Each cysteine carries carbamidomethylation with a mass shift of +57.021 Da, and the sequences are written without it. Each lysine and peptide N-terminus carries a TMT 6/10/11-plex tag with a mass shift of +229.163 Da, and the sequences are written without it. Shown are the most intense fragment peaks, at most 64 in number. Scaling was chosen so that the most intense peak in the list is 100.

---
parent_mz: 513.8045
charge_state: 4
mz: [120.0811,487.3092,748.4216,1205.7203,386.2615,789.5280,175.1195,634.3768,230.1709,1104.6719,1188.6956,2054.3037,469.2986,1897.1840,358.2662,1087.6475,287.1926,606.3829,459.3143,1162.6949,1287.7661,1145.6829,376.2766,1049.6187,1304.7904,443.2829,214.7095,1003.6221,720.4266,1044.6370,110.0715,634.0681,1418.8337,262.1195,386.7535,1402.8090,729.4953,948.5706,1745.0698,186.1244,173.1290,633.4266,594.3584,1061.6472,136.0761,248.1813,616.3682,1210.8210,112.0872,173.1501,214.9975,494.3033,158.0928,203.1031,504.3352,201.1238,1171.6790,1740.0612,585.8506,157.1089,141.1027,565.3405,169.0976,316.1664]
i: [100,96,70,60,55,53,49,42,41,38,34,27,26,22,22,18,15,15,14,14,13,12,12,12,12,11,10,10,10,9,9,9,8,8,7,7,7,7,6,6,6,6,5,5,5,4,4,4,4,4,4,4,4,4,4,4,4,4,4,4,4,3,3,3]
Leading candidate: GVTFNVTTVDTKRR (confidence 99%)
Molecular formula: C84[13C]8H156N24[15N]2O26 | Calculated mass: 2051.1893 Da | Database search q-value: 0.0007 | Protein's organism: Homo sapiens | Observed mass: 2051.189 Da
Matched peaks: 175.1195 (y1 +R), 789.5280 (y4 +TKR), 1003.6221 (y6 +VD), 1104.6719 (y7 +T), 1205.7203 (y8 +T), 1304.7904 (y9 +V), 1418.8337 (y10 +N), 287.1926 (b1 +G), 386.2615 (b2 +V), 487.3092 (b3 +T), 634.3768 (b4 +F), 748.4216 (b5 +N), 157.1089 (y1-H2O), 158.0928 (y1-NH3), 386.7535 (y4-NH3++), 1087.6475 (y7-NH3), 1188.6956 (y8-NH3), 594.3584 (y8-H2O++), 1287.7661 (y9-NH3), 469.2986 (b3-H2O), 616.3682 (b4-H2O), 358.2662 (a2), 459.3143 (a3), 606.3829 (a4), 720.4266 (a5), 173.1290 (internal VT-CO), 201.1238 (internal VT), 203.1031 (internal TT), 262.1195 (internal FN), 112.0872 (immonium R-NH3), 120.0811 (immonium F), 230.1709 (cleaved tag)

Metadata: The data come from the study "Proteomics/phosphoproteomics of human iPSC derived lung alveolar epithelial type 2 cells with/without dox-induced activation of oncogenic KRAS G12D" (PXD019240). The sample analysed here came from Homo sapiens. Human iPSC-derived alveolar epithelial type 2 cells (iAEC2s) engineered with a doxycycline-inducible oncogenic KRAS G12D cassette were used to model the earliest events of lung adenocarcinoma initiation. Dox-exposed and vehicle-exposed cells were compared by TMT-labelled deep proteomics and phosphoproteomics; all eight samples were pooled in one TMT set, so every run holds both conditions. Digest: trypsin. MS used: Q Exactive HF-X. Fragment m/z values are singly charged equivalents where a charge could be assigned, and as recorded otherwise.